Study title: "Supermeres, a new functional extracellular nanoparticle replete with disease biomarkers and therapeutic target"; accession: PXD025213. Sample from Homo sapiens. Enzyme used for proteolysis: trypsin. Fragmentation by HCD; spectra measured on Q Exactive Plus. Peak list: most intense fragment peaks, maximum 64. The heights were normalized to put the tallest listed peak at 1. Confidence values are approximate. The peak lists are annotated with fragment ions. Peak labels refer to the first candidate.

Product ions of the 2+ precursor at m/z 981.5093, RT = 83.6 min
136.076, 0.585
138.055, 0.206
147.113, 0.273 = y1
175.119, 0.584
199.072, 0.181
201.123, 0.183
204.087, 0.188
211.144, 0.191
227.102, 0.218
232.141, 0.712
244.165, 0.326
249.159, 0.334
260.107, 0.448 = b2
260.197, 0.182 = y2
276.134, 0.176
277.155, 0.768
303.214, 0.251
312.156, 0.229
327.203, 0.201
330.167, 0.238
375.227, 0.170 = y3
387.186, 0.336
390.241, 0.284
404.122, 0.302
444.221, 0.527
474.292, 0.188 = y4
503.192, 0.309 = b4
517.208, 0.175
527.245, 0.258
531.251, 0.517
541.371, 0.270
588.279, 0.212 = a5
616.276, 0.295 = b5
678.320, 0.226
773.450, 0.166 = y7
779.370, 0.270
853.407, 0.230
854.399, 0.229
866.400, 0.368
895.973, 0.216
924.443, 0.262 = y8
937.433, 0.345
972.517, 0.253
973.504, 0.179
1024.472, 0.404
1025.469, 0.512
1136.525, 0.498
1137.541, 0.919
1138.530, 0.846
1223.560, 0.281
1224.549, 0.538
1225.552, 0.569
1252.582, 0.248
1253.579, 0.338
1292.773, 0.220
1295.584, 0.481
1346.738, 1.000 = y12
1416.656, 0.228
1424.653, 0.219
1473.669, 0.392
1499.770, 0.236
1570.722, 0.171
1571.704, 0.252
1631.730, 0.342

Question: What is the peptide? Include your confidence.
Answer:
1. VC[Carbamidomethyl]ENIPIVLC[Trioxidation]GNKVDIK, fairly high

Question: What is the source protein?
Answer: GTP-binding nuclear protein Ran (RAN, P62826), residues 111 to 127.

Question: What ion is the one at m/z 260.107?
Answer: m/z 260.107: b2, the first 2 residues (VC), charge 1+.

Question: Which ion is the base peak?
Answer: Ion y12 is the peak at m/z 1346.738: the last 12 residues (PIVLCGNKVDIK), charge 1+.

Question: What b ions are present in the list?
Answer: b2, b4 and b5.